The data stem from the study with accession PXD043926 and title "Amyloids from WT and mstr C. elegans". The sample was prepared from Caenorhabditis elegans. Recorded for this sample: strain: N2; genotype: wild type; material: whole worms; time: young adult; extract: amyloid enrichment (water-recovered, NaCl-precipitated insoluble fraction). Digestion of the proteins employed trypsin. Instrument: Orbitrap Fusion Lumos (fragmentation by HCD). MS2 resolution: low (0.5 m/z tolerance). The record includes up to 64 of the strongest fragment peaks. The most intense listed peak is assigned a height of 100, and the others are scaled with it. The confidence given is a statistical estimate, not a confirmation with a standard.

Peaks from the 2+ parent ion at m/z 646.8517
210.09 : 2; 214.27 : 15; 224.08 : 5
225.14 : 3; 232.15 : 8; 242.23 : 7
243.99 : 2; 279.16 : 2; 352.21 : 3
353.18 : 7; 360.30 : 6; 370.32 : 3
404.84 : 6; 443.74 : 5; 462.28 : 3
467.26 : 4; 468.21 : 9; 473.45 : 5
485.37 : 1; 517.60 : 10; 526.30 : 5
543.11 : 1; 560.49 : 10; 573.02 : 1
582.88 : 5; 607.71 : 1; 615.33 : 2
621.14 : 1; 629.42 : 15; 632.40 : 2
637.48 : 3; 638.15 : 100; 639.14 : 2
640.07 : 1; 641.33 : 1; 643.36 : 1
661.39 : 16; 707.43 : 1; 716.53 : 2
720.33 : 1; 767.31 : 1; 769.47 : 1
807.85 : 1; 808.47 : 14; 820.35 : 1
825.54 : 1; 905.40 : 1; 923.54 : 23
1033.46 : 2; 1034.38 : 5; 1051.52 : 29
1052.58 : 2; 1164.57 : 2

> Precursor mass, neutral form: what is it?
1291.689 Da, which is the difference m/z − 1.00728 multiplied by 2.

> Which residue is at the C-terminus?
Residue: arginine (R).

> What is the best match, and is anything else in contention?
1. QLQDFTSLKGR (almost certain, 99%)

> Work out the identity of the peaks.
{"232.15": "y2+ +GR", "360.30": "y3+ +K", "473.45": "y4+ +L", "560.49": "y5+ +S", "661.39": "y6+ +T", "808.47": "y7+ +F", "404.84": "y7++", "923.54": "y8+ +D", "462.28": "y8++", "1051.52": "y9+ +Q", "526.30": "y9++", "1164.57": "y10+ +L", "582.88": "y10++", "242.23": "b2+ +QL", "370.32": "b3+ +Q", "517.60": "y9-H2O++", "224.08": "b2-H2O+", "352.21": "b3-H2O+", "353.18": "b3-NH3+", "467.26": "b4-H2O+", "468.21": "b4-NH3+", "615.33": "b5-NH3+", "214.27": "a2+ or y2-H2O+", "638.15": "precursor-H2O++", "1052.58": "y9+ 13C"}

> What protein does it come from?
Myosin-4 (unc-54, P02566), residues 1278 to 1288.